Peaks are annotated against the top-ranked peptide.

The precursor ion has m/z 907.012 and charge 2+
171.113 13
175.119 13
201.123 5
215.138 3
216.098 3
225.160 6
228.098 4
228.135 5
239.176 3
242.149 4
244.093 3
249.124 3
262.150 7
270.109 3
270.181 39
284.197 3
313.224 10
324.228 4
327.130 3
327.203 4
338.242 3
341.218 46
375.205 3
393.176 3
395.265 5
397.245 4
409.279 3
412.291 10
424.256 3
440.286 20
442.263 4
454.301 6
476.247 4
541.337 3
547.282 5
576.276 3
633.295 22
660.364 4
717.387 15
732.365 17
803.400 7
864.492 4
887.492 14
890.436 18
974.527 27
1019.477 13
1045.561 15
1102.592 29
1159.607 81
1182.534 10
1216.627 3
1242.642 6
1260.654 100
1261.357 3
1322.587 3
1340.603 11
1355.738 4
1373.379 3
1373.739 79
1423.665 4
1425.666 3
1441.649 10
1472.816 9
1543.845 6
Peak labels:
ion	m/z
b_2	171.113
y_1	175.119
internal IT	215.138
internal TGG	216.098
internal GLG	228.135
internal GLA	242.149
b_3	270.181
internal LVA	284.197
a_4	313.224
b_4	341.218
a_5	412.291
b_5	440.286
y_4	476.247
y_5	547.282
y_6	660.364
y_7	717.387
y_9	887.492
y_10	974.527
y_11	1045.561
y_12	1102.592
y_13	1159.607
y_14-H2O	1242.642
y_14	1260.654
y_15-H2O	1355.738
y_15	1373.739
y_16	1472.816
y_17	1543.845
Top hit: GLVAVITGGASGLGLATAER
Confidence in the match: almost certain
Bonds covered: 15 of 19
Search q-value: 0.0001
Protein match: 3-hydroxyacyl-CoA dehydrogenase type-2 (HSD17B10, Q99714)
Species: Homo sapiens
Order not shown by the fragments: G1-L2, G12-L13, T17-E19

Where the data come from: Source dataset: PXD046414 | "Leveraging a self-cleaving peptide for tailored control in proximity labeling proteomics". Sample species: Homo sapiens. Recorded for this sample: material: cells; extract: streptavidin pull-down of biotinylated proteins. Enzymatic digestion was performed using trypsin. Measured on Q Exactive HF. Where isotope peaks gave a fragment's charge, it was converted to its singly charged m/z.